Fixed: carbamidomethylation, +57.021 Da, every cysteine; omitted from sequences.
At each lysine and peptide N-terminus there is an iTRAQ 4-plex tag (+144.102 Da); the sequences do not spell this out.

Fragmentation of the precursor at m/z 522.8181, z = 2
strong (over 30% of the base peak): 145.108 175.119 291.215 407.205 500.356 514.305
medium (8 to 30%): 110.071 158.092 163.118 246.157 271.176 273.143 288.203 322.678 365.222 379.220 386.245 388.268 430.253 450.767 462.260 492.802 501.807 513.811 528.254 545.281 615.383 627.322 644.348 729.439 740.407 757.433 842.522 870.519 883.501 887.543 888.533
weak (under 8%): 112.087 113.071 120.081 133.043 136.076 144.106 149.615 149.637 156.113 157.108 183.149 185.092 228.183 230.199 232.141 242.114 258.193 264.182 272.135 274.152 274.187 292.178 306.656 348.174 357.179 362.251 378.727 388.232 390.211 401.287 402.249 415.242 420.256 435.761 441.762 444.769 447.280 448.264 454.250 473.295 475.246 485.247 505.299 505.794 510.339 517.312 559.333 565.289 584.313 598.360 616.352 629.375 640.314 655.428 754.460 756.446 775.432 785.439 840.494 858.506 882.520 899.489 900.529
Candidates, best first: {"ERDVILR": 0.98}
Elemental formula: C42[13C]3H81N14[15N]O13 | Monoisotopic mass: 1043.6209 Da | Error: +0.7 ppm | Share of listed intensity explained: 58% | Backbone bonds with an ion: 6 of 6 | Organism: Mus musculus | Precursor neutral mass: 1043.622 Da
Assigned peaks: 112.087 (imm(R-NH3)) | 145.108 (intact tag) | 157.108 (y1-H2O) | 158.092 (y1-NH3) | 175.119 (y1) | 246.157 (a1) | 271.176 (y2-NH3) | 272.135 (internal RD) | 274.152 (b1) | 288.203 (y2) | 322.678 (b4^2) | 379.220 (b5^2) | 386.245 (y6^2) | 401.287 (y3) | 430.253 (b2) | 435.761 (b6^2) | 500.356 (y4) | 513.811 (p-H2O^2) | 514.305 (p-NH3^2) | 528.254 (b3-NH3) | 545.281 (b3) | 598.360 (y5-NH3) | 615.383 (y5) | 616.352 (a4) | 627.322 (b4-NH3) | 644.348 (b4) | 729.439 (a5) | 740.407 (b5-NH3) | 754.460 (y6-NH3) | 757.433 (b5) | 842.522 (a6) | 870.519 (b6)

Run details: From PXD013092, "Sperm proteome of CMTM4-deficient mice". Organism: Mus musculus. Recorded for this sample: material: sperm; itraq mix: Cmtm4 knockout and wild type. Digest: trypsin. Measurements were performed with Q Exactive as the instrument.